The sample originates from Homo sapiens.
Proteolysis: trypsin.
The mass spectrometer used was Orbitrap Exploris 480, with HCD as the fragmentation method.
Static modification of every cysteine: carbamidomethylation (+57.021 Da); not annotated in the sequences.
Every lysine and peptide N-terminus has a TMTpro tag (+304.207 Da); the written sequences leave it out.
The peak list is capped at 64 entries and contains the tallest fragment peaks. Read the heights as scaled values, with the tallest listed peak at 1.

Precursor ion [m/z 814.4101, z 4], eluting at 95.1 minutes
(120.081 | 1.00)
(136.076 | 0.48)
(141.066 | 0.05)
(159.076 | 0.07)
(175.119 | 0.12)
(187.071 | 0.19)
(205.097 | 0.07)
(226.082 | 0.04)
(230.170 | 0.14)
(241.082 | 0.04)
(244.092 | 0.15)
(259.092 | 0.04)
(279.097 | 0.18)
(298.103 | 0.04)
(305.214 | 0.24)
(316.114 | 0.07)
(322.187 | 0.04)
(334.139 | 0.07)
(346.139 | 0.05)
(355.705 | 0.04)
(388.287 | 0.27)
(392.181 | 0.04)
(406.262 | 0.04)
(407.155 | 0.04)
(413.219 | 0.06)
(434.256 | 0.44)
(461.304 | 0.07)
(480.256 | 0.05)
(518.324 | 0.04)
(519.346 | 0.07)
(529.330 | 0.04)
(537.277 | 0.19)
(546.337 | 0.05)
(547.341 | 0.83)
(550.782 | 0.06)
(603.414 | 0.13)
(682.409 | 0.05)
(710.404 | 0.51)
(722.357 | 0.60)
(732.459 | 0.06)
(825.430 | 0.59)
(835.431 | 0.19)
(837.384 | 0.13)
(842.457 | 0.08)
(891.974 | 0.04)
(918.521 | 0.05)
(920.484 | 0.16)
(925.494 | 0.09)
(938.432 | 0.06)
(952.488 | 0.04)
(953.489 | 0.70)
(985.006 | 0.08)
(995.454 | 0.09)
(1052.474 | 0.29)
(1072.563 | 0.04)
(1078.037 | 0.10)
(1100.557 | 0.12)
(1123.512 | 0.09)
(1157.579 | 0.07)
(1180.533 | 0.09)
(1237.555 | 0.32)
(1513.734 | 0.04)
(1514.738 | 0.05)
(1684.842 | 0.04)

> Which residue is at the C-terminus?
Residue: arginine (R).

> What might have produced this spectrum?
1. EIYDQFGEEGLKGGAGGTDGQGGTFR (99%)

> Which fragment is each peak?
{"immonium F": 120.08, "immonium Y": 136.08, "internal GT-H2O": 141.07, "internal GT": 159.08, "y1": 175.12, "internal GE": 187.07, "internal FG": 205.10, "internal EE-H2O": 241.08, "internal DQ": 244.09, "internal EE": 259.09, "internal YD": 279.10, "internal GEE-H2O": 298.10, "cleaved tag": 305.21, "internal GEE": 316.11, "y2": 322.19, "internal FGE": 334.14, "internal IYD": 392.18, "a1": 406.26, "internal YDQ": 407.16, "b1": 434.26, "y4": 480.26, "a2": 519.35, "b2-H2O": 529.33, "y5": 537.28, "b2": 547.34, "internal GLK": 603.41, "a3": 682.41, "b3": 710.40, "y7": 722.36, "internal EGLK": 732.46, "b4": 825.43, "y15²⁺": 835.43, "y8": 837.38, "y16²⁺": 891.97, "y17²⁺": 920.48, "a5": 925.49, "y9": 938.43, "b5": 953.49, "y18²⁺": 985.01, "y10": 995.45, "y11": 1052.47, "a6": 1072.56, "y20²⁺": 1078.04, "b6": 1100.56, "y12": 1123.51, "b7": 1157.58, "y13": 1180.53, "y14": 1237.56}

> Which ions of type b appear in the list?
b1, b2, b3, b4, b5, b6 and b7.

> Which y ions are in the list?
y1, y2, y4, y5, y7, y8, y9, y10, y11, y12, y13, y14, y15, y16, y17, y18 and y20.